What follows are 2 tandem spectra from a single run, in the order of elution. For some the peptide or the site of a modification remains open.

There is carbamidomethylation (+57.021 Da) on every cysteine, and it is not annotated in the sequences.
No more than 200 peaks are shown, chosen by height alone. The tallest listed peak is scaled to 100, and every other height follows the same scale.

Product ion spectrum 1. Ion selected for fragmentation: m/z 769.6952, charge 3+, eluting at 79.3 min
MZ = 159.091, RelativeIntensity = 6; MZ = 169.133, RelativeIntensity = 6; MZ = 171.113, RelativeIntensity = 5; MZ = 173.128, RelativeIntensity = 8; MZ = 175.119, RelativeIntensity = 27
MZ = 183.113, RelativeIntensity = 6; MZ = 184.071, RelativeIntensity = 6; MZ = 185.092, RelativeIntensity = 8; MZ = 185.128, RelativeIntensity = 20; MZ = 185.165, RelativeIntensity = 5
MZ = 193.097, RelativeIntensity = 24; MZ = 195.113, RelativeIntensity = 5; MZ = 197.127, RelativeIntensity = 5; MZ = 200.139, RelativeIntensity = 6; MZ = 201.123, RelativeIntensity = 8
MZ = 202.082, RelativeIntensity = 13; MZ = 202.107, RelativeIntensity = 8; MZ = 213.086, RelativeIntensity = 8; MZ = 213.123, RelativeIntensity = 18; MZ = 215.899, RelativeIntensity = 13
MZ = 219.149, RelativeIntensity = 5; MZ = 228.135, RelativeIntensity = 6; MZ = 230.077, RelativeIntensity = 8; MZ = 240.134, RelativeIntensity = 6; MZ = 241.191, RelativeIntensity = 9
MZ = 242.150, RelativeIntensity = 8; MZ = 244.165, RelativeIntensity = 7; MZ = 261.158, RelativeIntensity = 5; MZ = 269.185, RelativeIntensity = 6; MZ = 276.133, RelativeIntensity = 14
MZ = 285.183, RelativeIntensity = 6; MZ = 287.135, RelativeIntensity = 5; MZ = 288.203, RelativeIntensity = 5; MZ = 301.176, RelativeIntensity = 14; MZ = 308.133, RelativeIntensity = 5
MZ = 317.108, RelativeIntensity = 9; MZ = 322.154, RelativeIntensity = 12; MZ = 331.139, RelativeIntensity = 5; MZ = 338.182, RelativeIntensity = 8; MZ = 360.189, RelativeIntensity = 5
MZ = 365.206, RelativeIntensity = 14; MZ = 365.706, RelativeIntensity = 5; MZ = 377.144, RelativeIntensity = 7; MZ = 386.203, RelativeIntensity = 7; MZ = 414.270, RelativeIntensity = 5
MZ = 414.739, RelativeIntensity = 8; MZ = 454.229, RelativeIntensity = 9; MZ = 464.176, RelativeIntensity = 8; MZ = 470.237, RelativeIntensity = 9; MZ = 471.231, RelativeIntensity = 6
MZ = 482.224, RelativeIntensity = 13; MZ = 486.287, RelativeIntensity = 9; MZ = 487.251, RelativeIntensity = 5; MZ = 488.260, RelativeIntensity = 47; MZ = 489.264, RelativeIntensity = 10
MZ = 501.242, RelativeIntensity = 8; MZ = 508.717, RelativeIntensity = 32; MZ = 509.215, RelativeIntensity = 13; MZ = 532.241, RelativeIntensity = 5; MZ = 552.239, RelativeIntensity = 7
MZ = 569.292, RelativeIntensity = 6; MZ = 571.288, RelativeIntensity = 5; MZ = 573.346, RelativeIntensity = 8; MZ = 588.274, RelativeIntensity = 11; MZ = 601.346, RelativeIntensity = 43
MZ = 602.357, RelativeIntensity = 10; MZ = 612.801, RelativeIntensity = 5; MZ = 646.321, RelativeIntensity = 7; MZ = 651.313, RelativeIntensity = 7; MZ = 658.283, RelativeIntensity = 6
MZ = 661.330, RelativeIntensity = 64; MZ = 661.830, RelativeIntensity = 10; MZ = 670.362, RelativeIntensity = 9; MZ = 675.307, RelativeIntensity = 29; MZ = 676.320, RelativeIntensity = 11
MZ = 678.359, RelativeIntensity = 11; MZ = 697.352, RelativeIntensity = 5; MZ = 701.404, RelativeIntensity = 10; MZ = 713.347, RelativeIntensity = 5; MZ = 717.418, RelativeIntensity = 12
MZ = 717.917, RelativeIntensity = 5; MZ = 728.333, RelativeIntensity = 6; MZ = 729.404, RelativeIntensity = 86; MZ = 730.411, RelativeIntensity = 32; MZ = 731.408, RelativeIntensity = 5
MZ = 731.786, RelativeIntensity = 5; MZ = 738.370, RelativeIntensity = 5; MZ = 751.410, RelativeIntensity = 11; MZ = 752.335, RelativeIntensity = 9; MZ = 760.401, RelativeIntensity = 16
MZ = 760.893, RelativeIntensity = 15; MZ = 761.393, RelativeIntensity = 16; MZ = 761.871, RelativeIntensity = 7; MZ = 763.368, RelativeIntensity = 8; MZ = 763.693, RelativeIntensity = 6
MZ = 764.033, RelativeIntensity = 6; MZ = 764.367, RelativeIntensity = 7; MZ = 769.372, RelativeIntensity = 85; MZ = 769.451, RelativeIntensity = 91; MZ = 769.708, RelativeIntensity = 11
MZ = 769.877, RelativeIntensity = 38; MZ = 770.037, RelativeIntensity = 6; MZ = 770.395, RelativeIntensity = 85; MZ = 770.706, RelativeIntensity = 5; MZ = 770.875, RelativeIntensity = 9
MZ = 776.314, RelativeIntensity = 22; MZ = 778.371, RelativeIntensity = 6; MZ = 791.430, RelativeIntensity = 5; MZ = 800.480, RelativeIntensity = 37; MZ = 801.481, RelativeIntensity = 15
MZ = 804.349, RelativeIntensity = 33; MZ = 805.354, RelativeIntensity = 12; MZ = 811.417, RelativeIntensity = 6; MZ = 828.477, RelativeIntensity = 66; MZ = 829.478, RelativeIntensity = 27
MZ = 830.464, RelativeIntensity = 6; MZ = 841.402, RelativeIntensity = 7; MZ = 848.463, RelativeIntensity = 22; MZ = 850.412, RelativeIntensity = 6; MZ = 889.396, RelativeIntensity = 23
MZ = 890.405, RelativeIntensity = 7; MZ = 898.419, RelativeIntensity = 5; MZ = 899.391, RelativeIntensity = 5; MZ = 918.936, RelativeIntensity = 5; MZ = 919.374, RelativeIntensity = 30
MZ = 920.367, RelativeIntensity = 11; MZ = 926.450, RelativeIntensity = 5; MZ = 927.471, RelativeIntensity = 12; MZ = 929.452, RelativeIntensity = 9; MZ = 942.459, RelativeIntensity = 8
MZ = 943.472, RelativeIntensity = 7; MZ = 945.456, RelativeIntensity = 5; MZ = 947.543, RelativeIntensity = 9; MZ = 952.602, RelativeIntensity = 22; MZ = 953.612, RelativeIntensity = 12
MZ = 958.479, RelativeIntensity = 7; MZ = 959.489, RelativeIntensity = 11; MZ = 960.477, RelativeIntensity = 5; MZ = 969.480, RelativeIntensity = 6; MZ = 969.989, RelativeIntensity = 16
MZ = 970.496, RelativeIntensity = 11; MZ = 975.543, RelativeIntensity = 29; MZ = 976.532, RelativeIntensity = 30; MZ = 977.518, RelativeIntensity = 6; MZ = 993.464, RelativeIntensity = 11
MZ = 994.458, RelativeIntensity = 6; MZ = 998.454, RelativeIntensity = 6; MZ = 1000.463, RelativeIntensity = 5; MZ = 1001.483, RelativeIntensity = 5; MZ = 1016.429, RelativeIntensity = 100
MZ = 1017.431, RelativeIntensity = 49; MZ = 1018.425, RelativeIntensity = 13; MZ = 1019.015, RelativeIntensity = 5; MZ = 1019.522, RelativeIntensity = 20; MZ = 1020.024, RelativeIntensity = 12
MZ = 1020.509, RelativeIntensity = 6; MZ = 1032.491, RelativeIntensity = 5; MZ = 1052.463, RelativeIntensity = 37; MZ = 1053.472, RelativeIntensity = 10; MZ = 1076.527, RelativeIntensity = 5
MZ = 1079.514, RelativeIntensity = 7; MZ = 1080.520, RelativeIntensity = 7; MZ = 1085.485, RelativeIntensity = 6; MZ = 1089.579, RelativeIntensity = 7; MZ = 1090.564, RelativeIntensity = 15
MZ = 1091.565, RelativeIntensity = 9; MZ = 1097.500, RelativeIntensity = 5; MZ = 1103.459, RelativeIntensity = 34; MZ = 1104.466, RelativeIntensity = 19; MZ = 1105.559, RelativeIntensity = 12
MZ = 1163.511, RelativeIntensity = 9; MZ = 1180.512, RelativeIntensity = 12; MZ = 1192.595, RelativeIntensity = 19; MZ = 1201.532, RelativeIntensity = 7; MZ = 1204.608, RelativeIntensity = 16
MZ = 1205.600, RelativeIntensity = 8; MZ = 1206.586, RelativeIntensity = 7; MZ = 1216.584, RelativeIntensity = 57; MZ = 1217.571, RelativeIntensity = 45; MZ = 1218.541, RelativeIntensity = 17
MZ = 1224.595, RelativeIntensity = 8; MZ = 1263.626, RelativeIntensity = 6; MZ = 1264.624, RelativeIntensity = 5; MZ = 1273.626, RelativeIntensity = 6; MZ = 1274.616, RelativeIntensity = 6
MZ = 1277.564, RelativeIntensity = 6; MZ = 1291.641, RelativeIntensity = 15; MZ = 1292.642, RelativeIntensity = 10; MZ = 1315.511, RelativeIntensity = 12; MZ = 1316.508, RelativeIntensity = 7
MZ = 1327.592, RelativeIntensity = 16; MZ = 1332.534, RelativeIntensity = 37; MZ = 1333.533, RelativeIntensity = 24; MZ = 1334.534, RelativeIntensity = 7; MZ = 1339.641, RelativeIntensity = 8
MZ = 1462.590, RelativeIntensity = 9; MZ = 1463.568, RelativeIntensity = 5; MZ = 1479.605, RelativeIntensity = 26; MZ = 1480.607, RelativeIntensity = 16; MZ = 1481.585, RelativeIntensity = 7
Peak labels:
| m/z | ion |
|---|---|
| 175.119 | y1 +R |
| 338.182 | y2 +Y |
| 501.242 | y3 +Y |
| 588.274 | y4 +S |
| 675.307 | y5 +S |
| 804.349 | y6 +E |
| 919.374 | y7 +D |
| 1016.429 | y8 +P |
| 508.717 | y8^2+ |
| 1103.459 | y9 +S |
| 552.239 | y9^2+ |
| 1332.534 | y11 +N[Deamidated]N |
| 1479.605 | y12 +F |
| 488.260 | b4 |
| 601.346 | b5 +L |
| 301.176 | b5^2+ |
| 729.404 | b6 +Q |
| 365.206 | b6^2+ |
| 828.477 | b7 +V |
| 414.739 | b7^2+ |
| 975.543 | b8 +F |
| 1090.564 | b9 +N[Deamidated] |
| 1204.608 | b10 +N |
| 1291.641 | b11 +S |
| 646.321 | b11^2+ |
| 658.283 | y5-NH3 |
| 1315.511 | y11-NH3 |
| 1462.590 | y12-NH3 |
| 731.786 | y12-NH3^2+ |
| 471.231 | b4-NH3 |
| 1273.626 | b11-H2O |
| 573.346 | a5 |
| 701.404 | a6 |
| 800.480 | a7 |
| 947.543 | a8 |
| 763.693 | p-H2O^3+ |
| 184.071 | int. NS-H2O |
| 185.092 | int. SP |
| 200.139 | int. QV-CO |
| 202.082 | int. NS |
| 213.086 | int. PD |
| 228.135 | int. QV |
| 230.077 | int. N[Deamidated]N |
| 242.150 | int. LQ |
| 261.158 | int. FL |
| 317.108 | int. N[Deamidated]NS |
| 377.144 | int. FN[Deamidated]N |
| 464.176 | int. FN[Deamidated]NS |
| 365.706 | b6^2+ isotope |
| 489.264 | b4 isotope |
| 509.215 | y8^2+ isotope |
| 730.411 | b6 isotope |
| 731.408 | b6 2nd isotope |
| 764.033 | p-H2O^3+ isotope |
| 764.367 | p-H2O^3+ 2nd isotope |
| 801.481 | a7 isotope |
| 805.354 | y6 isotope |
| 829.478 | b7 isotope |
| 1017.431 | y8 isotope |
| 1018.425 | y8 2nd isotope |
| 1091.565 | b9 isotope |
| 1104.466 | y9 isotope |
| 1292.642 | b11 isotope |
| 1316.508 | y11-NH3 isotope |
| 1333.533 | y11 isotope |
| 1334.534 | y11 2nd isotope |
| 1480.607 | y12 isotope |
Proposed peptide: RSPFLQVFN[Deamidated]NSPDESSYYR, 65%; RSPFLQVFNN[Deamidated]SPDESSYYR, 35%
Same sequence; the site is what is uncertain.
Observed mass: 2306.064 Da

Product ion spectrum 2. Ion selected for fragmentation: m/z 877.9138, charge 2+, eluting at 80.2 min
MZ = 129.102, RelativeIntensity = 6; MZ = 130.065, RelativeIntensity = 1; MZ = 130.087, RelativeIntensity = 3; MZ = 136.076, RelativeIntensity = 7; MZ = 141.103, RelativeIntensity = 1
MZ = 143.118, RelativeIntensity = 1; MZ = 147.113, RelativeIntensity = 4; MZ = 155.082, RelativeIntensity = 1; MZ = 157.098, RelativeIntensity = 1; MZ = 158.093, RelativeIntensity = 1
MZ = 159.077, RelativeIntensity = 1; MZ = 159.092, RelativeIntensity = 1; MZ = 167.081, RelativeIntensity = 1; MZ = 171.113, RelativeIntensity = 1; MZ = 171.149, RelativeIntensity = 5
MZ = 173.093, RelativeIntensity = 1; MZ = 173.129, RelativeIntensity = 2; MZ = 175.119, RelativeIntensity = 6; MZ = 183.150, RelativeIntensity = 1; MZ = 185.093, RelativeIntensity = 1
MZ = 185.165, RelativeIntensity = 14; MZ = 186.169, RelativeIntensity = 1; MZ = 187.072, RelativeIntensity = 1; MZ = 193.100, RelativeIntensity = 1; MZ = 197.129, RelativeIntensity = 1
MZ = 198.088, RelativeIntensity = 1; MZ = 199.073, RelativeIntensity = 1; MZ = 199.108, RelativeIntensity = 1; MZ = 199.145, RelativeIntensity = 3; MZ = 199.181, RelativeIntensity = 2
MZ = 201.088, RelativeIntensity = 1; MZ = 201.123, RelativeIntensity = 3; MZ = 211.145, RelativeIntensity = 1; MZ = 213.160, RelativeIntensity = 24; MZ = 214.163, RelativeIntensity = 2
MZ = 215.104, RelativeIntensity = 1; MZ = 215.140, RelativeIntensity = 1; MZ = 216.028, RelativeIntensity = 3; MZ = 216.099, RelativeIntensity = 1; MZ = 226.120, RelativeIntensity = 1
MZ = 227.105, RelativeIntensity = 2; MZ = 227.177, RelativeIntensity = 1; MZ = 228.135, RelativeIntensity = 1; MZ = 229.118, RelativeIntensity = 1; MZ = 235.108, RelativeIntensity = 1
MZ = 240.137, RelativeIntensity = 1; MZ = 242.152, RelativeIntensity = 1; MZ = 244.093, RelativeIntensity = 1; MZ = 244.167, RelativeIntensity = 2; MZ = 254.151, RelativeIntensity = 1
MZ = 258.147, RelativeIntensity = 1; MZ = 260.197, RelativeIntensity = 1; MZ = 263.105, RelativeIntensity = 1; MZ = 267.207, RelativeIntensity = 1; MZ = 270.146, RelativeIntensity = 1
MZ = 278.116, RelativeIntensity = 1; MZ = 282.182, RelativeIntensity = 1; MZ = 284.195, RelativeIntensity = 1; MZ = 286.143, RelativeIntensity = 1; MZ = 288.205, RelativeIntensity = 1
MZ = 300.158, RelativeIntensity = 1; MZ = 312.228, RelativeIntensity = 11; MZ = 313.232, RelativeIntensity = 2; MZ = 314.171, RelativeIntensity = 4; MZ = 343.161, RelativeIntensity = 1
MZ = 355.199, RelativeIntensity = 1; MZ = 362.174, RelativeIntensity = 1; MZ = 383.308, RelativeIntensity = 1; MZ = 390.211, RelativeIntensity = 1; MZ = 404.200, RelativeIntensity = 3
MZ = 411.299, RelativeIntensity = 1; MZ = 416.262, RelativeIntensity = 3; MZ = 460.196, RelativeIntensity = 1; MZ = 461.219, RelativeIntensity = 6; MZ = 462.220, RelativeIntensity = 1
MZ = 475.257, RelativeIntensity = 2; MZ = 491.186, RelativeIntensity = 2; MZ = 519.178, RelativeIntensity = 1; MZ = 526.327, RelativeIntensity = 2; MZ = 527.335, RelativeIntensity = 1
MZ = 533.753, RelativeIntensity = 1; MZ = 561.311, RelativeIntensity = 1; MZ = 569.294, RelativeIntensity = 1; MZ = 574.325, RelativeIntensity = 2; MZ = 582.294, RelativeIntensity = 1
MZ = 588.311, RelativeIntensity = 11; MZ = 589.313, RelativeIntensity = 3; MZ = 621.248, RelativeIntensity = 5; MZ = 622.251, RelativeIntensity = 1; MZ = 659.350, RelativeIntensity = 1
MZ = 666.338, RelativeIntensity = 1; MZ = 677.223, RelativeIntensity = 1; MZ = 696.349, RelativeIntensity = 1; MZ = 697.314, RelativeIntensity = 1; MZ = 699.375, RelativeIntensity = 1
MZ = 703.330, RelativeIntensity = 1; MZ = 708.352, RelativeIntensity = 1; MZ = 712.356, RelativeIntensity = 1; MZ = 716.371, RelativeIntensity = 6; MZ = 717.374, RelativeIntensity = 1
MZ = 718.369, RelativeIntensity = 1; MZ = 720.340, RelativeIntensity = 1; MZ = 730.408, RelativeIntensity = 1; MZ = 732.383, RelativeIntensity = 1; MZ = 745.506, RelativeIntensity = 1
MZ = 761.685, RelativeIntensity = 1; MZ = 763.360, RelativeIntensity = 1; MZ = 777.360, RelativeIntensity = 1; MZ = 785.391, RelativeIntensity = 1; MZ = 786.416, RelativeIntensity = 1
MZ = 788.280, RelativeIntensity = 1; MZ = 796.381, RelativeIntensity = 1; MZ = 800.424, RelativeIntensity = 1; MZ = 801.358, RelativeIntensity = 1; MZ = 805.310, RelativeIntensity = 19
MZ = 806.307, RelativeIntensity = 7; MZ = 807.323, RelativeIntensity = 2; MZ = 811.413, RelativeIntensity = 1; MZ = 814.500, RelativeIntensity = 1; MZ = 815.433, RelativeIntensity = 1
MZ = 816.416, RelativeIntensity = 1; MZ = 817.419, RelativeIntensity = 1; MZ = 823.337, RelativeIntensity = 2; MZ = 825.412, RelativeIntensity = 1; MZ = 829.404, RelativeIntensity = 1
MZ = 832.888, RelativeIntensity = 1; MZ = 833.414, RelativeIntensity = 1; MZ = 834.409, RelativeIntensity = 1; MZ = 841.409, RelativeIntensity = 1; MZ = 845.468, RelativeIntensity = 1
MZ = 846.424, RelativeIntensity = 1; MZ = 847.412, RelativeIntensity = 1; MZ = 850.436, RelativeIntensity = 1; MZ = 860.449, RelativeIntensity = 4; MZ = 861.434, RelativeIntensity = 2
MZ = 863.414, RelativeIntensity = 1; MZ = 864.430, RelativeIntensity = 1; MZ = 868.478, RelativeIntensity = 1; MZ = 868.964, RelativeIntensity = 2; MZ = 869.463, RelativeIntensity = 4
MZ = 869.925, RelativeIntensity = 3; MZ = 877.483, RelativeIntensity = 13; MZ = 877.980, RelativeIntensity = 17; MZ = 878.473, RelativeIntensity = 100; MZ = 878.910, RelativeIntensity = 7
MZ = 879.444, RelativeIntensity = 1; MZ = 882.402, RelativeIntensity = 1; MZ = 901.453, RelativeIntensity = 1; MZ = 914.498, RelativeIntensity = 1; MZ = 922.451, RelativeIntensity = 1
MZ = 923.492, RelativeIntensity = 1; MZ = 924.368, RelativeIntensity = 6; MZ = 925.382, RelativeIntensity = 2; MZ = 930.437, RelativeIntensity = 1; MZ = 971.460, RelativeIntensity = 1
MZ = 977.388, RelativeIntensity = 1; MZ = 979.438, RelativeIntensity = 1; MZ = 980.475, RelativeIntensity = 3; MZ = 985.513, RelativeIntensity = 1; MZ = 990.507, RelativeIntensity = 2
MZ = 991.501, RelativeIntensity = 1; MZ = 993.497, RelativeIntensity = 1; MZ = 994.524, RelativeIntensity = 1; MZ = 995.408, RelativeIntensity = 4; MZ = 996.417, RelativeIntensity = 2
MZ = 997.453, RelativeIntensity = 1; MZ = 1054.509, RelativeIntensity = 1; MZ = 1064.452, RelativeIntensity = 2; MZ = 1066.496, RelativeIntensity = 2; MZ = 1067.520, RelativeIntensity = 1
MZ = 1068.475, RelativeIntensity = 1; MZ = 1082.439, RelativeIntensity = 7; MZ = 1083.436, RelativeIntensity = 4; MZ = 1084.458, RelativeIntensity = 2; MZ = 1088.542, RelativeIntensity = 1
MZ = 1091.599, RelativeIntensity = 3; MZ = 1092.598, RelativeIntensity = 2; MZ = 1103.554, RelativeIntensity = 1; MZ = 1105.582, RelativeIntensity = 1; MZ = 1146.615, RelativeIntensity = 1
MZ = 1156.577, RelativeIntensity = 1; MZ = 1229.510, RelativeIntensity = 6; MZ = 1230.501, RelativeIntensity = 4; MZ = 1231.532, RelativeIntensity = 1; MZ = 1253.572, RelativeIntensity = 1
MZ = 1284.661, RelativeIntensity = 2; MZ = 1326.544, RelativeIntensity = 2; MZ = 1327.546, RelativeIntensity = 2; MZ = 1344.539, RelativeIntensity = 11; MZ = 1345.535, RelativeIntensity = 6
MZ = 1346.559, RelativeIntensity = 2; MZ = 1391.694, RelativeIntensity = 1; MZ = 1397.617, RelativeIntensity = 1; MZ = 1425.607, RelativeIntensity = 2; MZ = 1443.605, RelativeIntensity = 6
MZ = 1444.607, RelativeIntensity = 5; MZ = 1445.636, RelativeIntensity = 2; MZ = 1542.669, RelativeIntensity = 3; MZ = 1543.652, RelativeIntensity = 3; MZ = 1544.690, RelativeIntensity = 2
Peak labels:
| m/z | ion |
|---|---|
| 147.113 | y1 +K |
| 404.200 | y3 +PC |
| 461.219 | y4 +G |
| 621.248 | y5 +C |
| 924.368 | y7 +TW[Oxidation] |
| 995.408 | y8 +A |
| 1082.439 | y9 +S |
| 1229.510 | y10 +F |
| 1344.539 | y11 +D |
| 1443.605 | y12 +V |
| 1542.669 | y13 +V |
| 213.160 | b2 +LV |
| 312.228 | b3 +V |
| 411.299 | b4 +V |
| 526.327 | b5 +D |
| 129.102 | y1-H2O |
| 130.087 | y1-NH3 |
| 977.388 | y8-H2O |
| 1425.607 | y12-H2O |
| 914.498 | b9-H2O |
| 185.165 | a2 |
| 155.082 | int. GP |
| 159.077 | int. SA |
| 171.149 | int. VV-CO |
| 173.093 | int. AT |
| 199.145 | int. VV |
| 215.104 | int. VD |
| 235.108 | int. FS |
| 263.105 | int. DF |
| 314.171 | int. VVD |
| 362.174 | int. VDF |
| 159.092 | W immonium |
| 186.169 | a2 isotope |
| 214.163 | b2 isotope |
| 313.232 | b3 isotope |
| 462.220 | y4 isotope |
| 527.335 | b5 isotope |
| 622.251 | y5 isotope |
| 996.417 | y8 isotope |
| 1083.436 | y9 isotope |
| 1345.535 | y11 isotope |
| 1444.607 | y12 isotope |
Proposed peptide: LVVVDFSATW[Oxidation]CGPCK, 75%
Observed mass: 1753.813 Da

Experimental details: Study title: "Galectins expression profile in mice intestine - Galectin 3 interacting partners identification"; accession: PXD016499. The material is from Mus musculus. Proteins were cut into peptides with trypsin. The method of fragmentation was HCD.